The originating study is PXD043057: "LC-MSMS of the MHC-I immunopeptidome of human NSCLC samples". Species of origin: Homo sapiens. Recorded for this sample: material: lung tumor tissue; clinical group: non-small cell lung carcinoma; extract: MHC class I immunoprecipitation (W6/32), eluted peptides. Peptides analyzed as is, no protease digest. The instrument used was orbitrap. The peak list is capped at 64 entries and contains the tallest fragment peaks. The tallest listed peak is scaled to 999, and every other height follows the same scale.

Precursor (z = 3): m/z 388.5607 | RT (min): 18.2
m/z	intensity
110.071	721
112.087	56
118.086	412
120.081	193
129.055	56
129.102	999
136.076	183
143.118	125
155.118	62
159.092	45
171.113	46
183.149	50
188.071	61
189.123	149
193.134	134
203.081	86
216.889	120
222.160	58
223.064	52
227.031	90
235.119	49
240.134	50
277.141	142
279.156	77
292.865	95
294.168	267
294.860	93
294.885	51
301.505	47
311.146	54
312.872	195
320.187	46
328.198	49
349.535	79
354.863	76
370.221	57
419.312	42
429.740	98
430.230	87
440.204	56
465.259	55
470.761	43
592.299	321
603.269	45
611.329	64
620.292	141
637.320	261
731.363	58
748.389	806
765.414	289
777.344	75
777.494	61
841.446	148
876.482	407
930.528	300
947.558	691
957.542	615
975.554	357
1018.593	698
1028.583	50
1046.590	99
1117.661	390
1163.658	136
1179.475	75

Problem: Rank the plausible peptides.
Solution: HRYYKKVAV
Chance of being right: 99%
Competing matches: none

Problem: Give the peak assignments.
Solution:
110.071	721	immonium H
112.087	56	immonium R-NH3
118.086	412	y(1)
120.081	193	none
129.055	56	none
129.102	999	none
136.076	183	immonium Y
143.118	125	none
155.118	62	none
159.092	45	none
171.113	46	y(2)-H2O
183.149	50	none
188.071	61	none
189.123	149	y(2)
193.134	134	none
203.081	86	none
216.889	120	none
222.160	58	none
223.064	52	none
227.031	90	none
235.119	49	none
240.134	50	none
277.141	142	b(2)-NH3
279.156	77	none
292.865	95	none
294.168	267	b(2)
294.860	93	none
294.885	51	none
301.505	47	none
311.146	54	none
312.872	195	none
320.187	46	none
328.198	49	none
349.535	79	none
354.863	76	none
370.221	57	none
419.312	42	none
429.740	98	b(6)-H2O²⁺
430.230	87	b(6)-NH3²⁺
440.204	56	b(3)-NH3
465.259	55	none
470.761	43	none
592.299	321	a(4)
603.269	45	b(4)-NH3
611.329	64	int(RYYK)
620.292	141	b(4)
637.320	261	none
731.363	58	b(5)-NH3
748.389	806	b(5)
765.414	289	none
777.344	75	none
777.494	61	none
841.446	148	none
876.482	407	b(6)
930.528	300	none
947.558	691	a(7)
957.542	615	b(7)-H2O
975.554	357	b(7)
1018.593	698	a(8)
1028.583	50	b(8)-H2O
1046.590	99	b(8)
1117.661	390	none
1163.658	136	none
1179.475	75	none

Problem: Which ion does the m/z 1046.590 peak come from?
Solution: mz=1046.590; ion=b(8); description=the first 8 residues (HRYYKKVA), charge 1+

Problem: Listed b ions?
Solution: b2, b4, b5, b6, b7 and b8.

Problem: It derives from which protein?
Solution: CCAAT/enhancer-binding protein zeta (CEBPZ, Q03701), residues 815 to 823.